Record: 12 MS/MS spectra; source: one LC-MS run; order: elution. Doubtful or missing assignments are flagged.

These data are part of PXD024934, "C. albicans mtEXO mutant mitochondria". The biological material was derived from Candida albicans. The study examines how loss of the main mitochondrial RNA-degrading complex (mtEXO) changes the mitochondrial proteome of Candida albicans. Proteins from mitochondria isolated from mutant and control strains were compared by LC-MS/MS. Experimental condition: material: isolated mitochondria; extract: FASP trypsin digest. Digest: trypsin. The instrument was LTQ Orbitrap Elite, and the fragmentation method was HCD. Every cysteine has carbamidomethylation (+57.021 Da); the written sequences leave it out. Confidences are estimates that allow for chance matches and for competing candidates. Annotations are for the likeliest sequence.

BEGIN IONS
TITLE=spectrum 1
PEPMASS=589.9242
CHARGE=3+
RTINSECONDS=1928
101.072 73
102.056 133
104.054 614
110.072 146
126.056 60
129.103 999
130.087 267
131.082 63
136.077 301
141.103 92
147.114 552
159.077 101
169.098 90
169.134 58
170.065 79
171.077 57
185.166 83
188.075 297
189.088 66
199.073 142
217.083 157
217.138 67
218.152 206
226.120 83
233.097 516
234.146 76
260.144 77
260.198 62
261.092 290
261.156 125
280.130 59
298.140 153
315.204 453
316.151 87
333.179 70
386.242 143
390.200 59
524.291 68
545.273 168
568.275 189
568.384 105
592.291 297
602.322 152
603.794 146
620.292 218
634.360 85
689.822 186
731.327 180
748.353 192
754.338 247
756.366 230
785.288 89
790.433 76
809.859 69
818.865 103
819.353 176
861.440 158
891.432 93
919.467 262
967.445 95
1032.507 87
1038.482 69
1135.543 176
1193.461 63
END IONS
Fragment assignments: 147.114 y1, 218.152 y2, 315.204 y3, 386.242 y4, 967.445 y11, 1038.482 y12, 1135.543 y13, 568.275 y13^2, 603.794 y14^2, 689.822 y16^2, 754.338 y17^2, 818.865 y18^2, 261.092 b2, 129.103 y1-H2O, 130.087 y1-NH3, 809.859 y18-H2O^2, 233.097 a2, 226.120 internal-PAG, 102.056 imm. E, 104.054 imm. M
Suggested sequence: MEEGDAPAGGASASEAPAK and a sodium ion in place of a proton (+21.982 Da), position not fixed by the fragments
Match probability: 0.90
Measured neutral mass: 1766.751 Da

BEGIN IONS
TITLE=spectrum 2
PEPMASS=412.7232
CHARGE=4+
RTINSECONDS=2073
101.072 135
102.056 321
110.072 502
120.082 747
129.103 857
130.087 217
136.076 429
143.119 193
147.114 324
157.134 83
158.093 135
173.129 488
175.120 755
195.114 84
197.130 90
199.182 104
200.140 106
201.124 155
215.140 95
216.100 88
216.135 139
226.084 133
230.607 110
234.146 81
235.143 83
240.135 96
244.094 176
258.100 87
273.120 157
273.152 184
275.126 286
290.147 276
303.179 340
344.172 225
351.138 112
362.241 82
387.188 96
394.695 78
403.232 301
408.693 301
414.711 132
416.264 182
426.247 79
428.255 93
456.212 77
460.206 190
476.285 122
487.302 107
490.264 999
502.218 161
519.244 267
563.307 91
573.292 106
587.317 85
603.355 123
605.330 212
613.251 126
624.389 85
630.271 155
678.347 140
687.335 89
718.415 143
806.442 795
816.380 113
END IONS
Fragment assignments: 147.114 y1, 362.241 y3, 476.285 y4, 605.330 y5, 718.415 y6, 275.126 b2, 460.206 b4, 230.607 b4^2, 573.292 b5, 687.335 b6, 344.172 b6^2, 816.380 b7, 408.693 b7^2, 129.103 y1-H2O, 130.087 y1-NH3, 587.317 y5-H2O, 101.072 imm. Q, 102.056 imm. E, 110.072 imm. H
Suggested sequence: HHQGINEIIENSKK via the M+1 peak
Match probability: 0.98
Explained intensity: 32%
Measured neutral mass: 1646.864 Da (M+1 peak)
Order not fixed by the main ion series: Q3-G4, S12-K13

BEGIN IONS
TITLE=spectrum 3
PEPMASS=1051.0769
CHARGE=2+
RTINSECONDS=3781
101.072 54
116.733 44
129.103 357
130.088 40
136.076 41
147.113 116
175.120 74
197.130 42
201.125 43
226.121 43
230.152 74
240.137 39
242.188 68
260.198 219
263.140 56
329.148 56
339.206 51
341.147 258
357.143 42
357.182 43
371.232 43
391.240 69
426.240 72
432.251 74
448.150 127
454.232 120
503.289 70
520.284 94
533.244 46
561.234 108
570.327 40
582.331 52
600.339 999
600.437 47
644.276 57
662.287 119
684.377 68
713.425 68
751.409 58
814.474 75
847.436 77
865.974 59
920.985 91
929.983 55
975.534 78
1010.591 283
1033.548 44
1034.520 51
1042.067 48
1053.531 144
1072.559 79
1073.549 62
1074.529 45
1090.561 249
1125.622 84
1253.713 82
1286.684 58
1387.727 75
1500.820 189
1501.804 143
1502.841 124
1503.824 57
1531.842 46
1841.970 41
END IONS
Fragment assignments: 147.113 y1, 260.198 y2, 432.251 y4, 503.289 y5, 600.339 y6, 713.425 y7, 814.474 y8, 1010.591 y10, 1125.622 y11, 1253.713 y12, 929.983 y17^2, 242.188 b2, 371.232 b3, 570.327 b5, 684.377 b6, 847.436 b7, 975.534 b8, 1090.561 b9, 1286.684 b11, 1387.727 b12, 1500.820 b13, 920.985 b17^2, 129.103 y1-H2O, 130.088 y1-NH3, 582.331 y6-H2O, 1072.559 b9-H2O, 1042.067 parent-NH3^2, 197.130 internal-PV, 201.125 internal-VT, 226.121 internal-PAG, 329.148 internal-EAQ, 339.206 internal-IPAG, 341.147 internal-PAGD, 357.182 internal-AGDI, 454.232 internal-PAGDI, 101.072 imm. Q, 136.076 imm. Y
Suggested sequence: IKEAQNYKDPVTIPAGDIK via the M+1 peak
Match probability: 0.99
Explained intensity: 70%
Measured neutral mass: 2100.139 Da (M+1 peak)
Order not fixed by the main ion series: I1-K2, A4-Q5, P10-V11, G16-D17

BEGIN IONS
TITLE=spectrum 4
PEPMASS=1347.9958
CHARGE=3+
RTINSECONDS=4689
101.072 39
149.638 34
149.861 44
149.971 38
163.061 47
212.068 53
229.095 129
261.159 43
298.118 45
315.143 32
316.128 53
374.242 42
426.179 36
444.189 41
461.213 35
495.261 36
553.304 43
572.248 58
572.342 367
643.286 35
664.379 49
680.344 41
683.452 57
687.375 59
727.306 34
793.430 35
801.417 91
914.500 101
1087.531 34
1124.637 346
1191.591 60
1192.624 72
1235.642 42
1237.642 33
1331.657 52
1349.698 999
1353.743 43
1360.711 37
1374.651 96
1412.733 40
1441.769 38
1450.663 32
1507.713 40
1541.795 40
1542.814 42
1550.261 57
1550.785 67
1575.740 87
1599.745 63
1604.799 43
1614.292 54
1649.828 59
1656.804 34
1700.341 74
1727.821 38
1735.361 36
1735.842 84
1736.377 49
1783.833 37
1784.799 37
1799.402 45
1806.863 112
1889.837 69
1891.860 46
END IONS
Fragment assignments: 261.159 y2, 374.242 y3, 572.342 y5, 687.375 y6, 801.417 y7, 914.500 y8, 1124.637 y10, 1441.769 y13, 1542.814 y14, 1412.733 y26^2, 1550.261 y29^2, 1614.292 y30^2, 1649.828 y31^2, 1700.341 y32^2, 1735.842 y33^2, 229.095 b2, 316.128 b3, 444.189 b4, 572.248 b5, 643.286 b6, 1374.651 b13, 1599.745 b15, 1783.833 b17, 1541.795 y29-NH3^2, 212.068 b2-NH3, 298.118 b3-H2O, 426.179 b4-H2O, 727.306 b7-NH3, 1450.663 b28-H2O^2, 553.304 internal-PIIND, 101.072 imm. Q
Suggested sequence: NNSQQATAQSTSRPQPSPAFNTADTSTQ[+0.9840]PIINDPTLNK
Match probability: 0.65
Could also be: NNSQQATAQSTSRPQPSPAFN[+0.9840]TADTSTQPIINDPTLNK - 0.20
The doubt is over which residue is modified.
Measured neutral mass: 4040.966 Da

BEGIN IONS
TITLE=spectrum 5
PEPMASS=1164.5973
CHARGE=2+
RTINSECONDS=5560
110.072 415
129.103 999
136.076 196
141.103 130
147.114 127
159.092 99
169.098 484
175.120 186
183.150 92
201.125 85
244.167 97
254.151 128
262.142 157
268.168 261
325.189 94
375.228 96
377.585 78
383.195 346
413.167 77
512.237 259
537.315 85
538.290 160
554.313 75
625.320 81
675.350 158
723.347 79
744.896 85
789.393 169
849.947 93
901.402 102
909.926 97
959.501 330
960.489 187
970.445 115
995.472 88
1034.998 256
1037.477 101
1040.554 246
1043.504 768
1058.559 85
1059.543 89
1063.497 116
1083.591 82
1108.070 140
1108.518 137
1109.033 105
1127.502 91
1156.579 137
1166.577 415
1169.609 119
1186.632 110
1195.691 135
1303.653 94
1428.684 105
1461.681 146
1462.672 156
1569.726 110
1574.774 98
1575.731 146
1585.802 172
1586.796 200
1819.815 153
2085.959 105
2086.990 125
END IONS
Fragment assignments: 147.114 y1, 262.142 y2, 375.228 y3, 538.290 y4, 675.350 y5, 789.393 y6, 959.501 y8, 1058.559 y9, 1186.632 y10, 1461.681 y12, 1574.774 y13, 909.926 y15^2, 1043.504 y18^2, 129.103 y1-H2O, 1040.554 y9-H2O, 1169.609 y10-NH3, 1034.998 y18-NH3^2, 268.168 internal-PAV, 383.195 internal-PAVD, 512.237 internal-PAVDE, 625.320 internal-PAVDEL, 110.072 imm. H, 136.076 imm. Y
Suggested sequence: IKPAVDELCDQVGLNHYIDK via the M+1 peak
Match probability: 0.99
Explained intensity: 51%
Measured neutral mass: 2327.180 Da (M+1 peak)
Order not fixed by the main ion series: I1-K2, P3-V5, D6-E7, C9-D10, G13-L14

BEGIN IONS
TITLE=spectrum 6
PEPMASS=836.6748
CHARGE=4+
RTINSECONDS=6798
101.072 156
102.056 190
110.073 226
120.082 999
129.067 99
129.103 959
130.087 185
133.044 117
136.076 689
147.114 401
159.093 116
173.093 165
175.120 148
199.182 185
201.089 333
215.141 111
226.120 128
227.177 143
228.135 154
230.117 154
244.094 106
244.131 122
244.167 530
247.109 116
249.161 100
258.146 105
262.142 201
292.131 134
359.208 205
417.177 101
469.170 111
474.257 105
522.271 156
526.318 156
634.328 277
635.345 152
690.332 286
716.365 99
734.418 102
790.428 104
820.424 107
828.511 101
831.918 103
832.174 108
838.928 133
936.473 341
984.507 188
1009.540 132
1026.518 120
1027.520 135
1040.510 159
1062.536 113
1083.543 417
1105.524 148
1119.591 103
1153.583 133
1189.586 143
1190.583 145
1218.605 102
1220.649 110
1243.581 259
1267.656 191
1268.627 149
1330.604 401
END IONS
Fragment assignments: 147.114 y1, 262.142 y2, 790.428 y8, 984.507 y10, 1267.656 y12, 634.328 y12^2, 1119.591 y20^2, 1105.524 b10, 1218.605 b11, 129.103 y1-H2O, 130.087 y1-NH3, 244.131 y2-H2O, 1153.583 y11-NH3, 1268.627 b22-NH3^2, 831.918 parent-H2O^4, 832.174 parent-NH3^4, 102.056 imm. E, 110.073 imm. H, 120.082 imm. F, 133.044 imm. C(cam), 159.093 imm. W
Suggested sequence: KGWLNCFAGAIDKEN[+0.9840]ELKPWGHTSALGVDK via the M+1 peak
Match probability: 0.35
Could also be: KGWLNCFAGAIDKENELKPWGHTSALGVDK via the M+2 peak - 0.20
The extra dalton could be deamidation or an isotope peak.
Measured neutral mass: 3342.670 Da (M+1 peak)

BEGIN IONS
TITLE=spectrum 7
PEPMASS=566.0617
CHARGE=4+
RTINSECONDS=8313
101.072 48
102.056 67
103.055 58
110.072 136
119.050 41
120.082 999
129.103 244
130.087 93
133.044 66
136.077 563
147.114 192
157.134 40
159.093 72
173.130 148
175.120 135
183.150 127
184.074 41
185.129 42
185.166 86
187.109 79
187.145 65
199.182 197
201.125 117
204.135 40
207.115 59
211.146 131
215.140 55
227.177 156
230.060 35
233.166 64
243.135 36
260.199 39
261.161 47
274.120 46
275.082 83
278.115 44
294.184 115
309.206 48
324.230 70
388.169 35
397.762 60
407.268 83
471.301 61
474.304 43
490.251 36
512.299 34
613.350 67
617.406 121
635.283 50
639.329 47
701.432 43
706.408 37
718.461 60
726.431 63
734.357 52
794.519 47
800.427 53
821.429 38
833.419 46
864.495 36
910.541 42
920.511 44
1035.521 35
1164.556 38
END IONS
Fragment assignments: 147.114 y1, 294.184 y2, 407.268 y3, 204.135 y3^2, 617.406 y5, 309.206 y5^2, 718.461 y6, 227.177 b2, 129.103 y1-H2O, 130.087 y1-NH3, 701.432 y6-NH3, 199.182 a2, 183.150 internal-PI-CO, 211.146 internal-PI, 233.166 internal-LF-CO, 261.161 internal-LF, 278.115 internal-YN, 324.230 internal-PIL, 471.301 internal-PILF, 102.056 imm. E, 120.082 imm. F, 136.077 imm. Y
Suggested sequence: ILKEEGVGSFYNGFTPILFK via the M+2 peak
Match probability: 0.85
Explained intensity: 59%
Measured neutral mass: 2260.218 Da (M+2 peak)
Order not fixed by the main ion series: K3-F14, P16-I17

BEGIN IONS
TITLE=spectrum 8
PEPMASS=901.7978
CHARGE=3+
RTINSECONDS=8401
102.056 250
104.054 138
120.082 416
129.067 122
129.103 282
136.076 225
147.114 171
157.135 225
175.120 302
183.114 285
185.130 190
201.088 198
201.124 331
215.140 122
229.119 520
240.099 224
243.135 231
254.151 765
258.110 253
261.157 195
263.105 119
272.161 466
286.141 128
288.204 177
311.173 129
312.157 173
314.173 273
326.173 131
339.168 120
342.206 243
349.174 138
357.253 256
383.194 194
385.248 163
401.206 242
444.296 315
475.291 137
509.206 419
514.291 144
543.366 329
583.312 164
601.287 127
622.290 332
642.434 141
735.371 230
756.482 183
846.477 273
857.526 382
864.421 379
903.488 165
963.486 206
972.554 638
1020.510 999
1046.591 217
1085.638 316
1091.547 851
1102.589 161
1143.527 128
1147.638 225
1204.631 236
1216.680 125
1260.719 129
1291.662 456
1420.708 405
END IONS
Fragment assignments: 175.120 y1, 288.204 y2, 444.296 y4, 543.366 y5, 642.434 y6, 756.482 y7, 857.526 y8, 972.554 y9, 1085.638 y10, 1216.680 y11, 258.110 b2, 1143.527 b10, 240.099 b2-H2O, 339.168 b3-H2O, 102.056 a1, 286.141 internal-VGE, 104.054 imm. M
Suggested sequence: EQVGELKDEDITEMLDTNVVGVIR via the M+1 peak
Match probability: 0.99
Explained intensity: 24%
Measured neutral mass: 2702.372 Da (M+1 peak)
Order not fixed by the main ion series: E1-Q2, V3-D10, I11-E13, G21-V22

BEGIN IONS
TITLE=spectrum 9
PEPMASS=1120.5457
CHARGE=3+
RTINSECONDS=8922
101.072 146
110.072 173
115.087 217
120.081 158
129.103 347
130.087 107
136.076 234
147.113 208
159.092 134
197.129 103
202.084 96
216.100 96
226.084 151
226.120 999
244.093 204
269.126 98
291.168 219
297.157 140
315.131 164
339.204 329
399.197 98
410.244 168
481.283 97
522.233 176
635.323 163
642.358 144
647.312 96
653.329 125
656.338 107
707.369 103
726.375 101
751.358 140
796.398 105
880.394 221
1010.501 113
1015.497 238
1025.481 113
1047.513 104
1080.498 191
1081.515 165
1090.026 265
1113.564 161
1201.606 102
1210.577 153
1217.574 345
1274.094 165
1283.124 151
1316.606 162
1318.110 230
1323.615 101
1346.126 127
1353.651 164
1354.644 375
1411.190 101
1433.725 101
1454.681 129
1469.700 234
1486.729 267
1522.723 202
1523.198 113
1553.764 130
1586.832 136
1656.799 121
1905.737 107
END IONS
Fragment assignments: 147.113 y1, 291.168 y3, 751.358 y7, 880.394 y8, 1080.498 y10, 1217.574 y11, 1486.729 y14, 1090.026 y21^2, 1318.110 y25^2, 1353.651 y26^2, 1522.723 y29^2, 1015.497 y29^3, 244.093 b2, 315.131 b3, 653.329 b6, 129.103 y1-H2O, 130.087 y1-NH3, 1469.700 y14-NH3, 1081.515 y21-NH3^2, 1274.094 y24-NH3^2, 226.084 b2-H2O, 522.233 b5-H2O, 635.323 b6-H2O, 1411.190 b27-NH3^2, 216.100 a2, 202.084 internal-NS, 226.120 internal-PQ, 297.157 internal-APQ, 339.204 internal-PQI, 399.197 internal-AAQQ, 410.244 internal-APQI, 101.072 imm. Q, 110.072 imm. H, 136.076 imm. Y
Suggested sequence: ENAPQIAAQQESAYNSAVGLVHSIEETTESGK via the M+1 peak
Match probability: 0.90
Explained intensity: 65%
Measured neutral mass: 3358.615 Da (M+1 peak)
Order not fixed by the main ion series: E1-N2, P4-I6, A8-E11, S12-V18, G19-V21, S23-I24, E26-E29, S30-G31

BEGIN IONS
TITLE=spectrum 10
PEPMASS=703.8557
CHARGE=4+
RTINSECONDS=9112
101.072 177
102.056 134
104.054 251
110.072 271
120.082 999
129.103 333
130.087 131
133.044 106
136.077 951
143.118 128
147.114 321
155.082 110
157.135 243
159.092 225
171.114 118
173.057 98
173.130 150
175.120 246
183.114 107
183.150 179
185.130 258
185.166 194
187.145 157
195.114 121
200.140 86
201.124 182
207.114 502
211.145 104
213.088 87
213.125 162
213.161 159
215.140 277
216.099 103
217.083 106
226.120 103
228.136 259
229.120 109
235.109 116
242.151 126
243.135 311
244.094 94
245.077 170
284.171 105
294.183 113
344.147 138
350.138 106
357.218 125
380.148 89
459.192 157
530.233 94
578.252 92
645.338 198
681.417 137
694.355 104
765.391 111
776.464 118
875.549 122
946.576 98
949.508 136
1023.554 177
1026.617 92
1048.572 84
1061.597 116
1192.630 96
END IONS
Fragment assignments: 147.114 y1, 284.171 y2, 681.417 y6, 1023.554 y9, 235.109 b2, 350.138 b3, 578.252 b5, 129.103 y1-H2O, 130.087 y1-NH3, 207.114 a2, 344.147 internal-DEV, 380.148 internal-TDY, 101.072 imm. Q, 102.056 imm. E, 110.072 imm. H, 120.082 imm. F, 136.077 imm. Y
Suggested sequence: SFDEVIQNTVTDYYIDNLGINIHK via the M+1 peak
Match probability: 0.85
Explained intensity: 41%
Measured neutral mass: 2811.394 Da (M+1 peak)
Order not fixed by the main ion series: S1-F2, E4-V5, I6-I15, D16-L18, G19-I22

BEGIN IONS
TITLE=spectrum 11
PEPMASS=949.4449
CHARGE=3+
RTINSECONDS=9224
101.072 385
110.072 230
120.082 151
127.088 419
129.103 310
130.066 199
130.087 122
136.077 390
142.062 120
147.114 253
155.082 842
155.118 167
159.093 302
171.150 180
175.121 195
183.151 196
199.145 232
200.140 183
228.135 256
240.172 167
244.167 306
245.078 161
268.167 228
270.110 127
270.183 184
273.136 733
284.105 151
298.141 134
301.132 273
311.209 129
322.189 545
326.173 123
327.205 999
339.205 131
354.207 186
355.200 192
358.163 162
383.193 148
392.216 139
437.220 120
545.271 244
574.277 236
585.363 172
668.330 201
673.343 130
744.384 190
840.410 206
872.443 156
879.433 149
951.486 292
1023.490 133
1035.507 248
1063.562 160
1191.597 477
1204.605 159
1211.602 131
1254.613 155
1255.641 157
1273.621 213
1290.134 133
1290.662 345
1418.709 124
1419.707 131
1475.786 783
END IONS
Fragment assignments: 175.121 y1, 322.189 y2, 437.220 y3, 574.277 y4, 673.343 y5, 744.384 y6, 872.443 y7, 1035.507 y8, 1191.597 y10, 1290.662 y11, 1418.709 y12, 1273.621 y23^2, 301.132 b2, 284.105 b2-NH3, 273.136 a2, 101.072 imm. Q, 110.072 imm. H, 120.082 imm. F, 136.077 imm. Y, 159.093 imm. W, 1419.707 y12 isotope
Suggested sequence: NWGN[+0.9840]DVDQGLEQAQVGVYQAVHDFR
Match probability: 0.50
Could also be: NWGNDVDQGLEQAQ[+0.9840]VGVYQAVHDFR - 0.30; NWGNDVDQ[+0.9840]GLEQAQVGVYQAVHDFR - 0.10; NWGNDVDQGLEQ[+0.9840]AQVGVYQAVHDFR - 0.10
The doubt is over which residue is modified.
Measured neutral mass: 2845.313 Da

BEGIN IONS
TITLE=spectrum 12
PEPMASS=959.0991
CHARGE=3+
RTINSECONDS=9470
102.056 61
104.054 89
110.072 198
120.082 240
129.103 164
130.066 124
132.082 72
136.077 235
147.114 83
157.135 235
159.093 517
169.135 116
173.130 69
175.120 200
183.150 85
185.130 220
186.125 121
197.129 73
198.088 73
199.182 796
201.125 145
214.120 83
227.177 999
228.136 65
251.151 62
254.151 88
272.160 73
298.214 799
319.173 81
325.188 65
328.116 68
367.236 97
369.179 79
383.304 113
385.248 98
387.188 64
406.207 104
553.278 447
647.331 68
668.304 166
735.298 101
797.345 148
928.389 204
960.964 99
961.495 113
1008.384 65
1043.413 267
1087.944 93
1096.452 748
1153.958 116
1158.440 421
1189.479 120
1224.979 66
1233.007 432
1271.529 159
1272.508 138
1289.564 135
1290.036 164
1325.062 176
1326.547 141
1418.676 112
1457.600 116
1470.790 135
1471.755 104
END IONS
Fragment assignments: 175.120 y1, 319.173 y3, 406.207 y4, 553.278 y5, 668.304 y6, 797.345 y7, 928.389 y8, 1043.413 y9, 1158.440 y10, 1271.529 y11, 1457.600 y12, 1096.452 y19^2, 1153.958 y20^2, 1189.479 y21^2, 1233.007 y22^2, 1325.062 y24^2, 227.177 b2, 298.214 b3, 1418.676 b14, 1087.944 y19-NH3^2, 199.182 a2, 157.135 internal-LA-CO, 169.135 internal-PV-CO, 173.130 internal-IS-CO, 185.130 internal-LA, 197.129 internal-PV, 201.125 internal-IS, 254.151 internal-AIS-H2O, 272.160 internal-AIS, 385.248 internal-LAIS, 387.188 internal-ISAD, 102.056 imm. E, 104.054 imm. M, 120.082 imm. F, 159.093 imm. W
Suggested sequence: LLAISADPVEANSDWIDDMEDFSGSR plus a sodium ion in place of a proton (+21.982 Da), site not determined
Match probability: 0.90
Measured neutral mass: 2874.275 Da